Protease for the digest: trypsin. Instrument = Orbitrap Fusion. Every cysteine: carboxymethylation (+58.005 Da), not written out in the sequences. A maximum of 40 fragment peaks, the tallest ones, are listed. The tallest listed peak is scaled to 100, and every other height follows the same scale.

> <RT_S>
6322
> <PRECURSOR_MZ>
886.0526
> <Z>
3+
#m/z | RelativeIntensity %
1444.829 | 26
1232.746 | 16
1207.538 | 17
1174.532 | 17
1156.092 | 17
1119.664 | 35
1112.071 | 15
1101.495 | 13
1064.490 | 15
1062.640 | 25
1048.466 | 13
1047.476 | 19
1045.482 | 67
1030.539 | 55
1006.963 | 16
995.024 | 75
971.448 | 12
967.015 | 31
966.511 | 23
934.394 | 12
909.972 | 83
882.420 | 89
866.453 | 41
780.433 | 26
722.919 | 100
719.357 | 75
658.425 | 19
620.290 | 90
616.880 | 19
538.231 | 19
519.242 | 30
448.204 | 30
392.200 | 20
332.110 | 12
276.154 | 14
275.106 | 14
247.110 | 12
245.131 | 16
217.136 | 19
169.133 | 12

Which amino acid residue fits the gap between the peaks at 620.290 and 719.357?
The observed gap, 99.067, agrees with the residue mass of valine (V), 99.068.

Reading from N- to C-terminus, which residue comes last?
K = lysine.

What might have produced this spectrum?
{"IMFINNCGLTDDSEYYVTAGDEK": "confident, 99%"}

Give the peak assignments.
217.136: a2, 245.131: b2, 276.154: y2, 332.110: int(TDD), 392.200: b3, 448.204: y4, 519.242: y5, 620.290: y6, 719.357: y7, 882.420: y8, 1045.482: y9, 1064.490: b9, 1174.532: y10
Another precursor seems to contribute: ISFSYAGLSGDDPDLGPAHVVTVIAR/3 at m/z 886.46, with 658.425: y6, 1062.640: y10, 1119.664: y11, 1232.746: y12, 1444.829: y14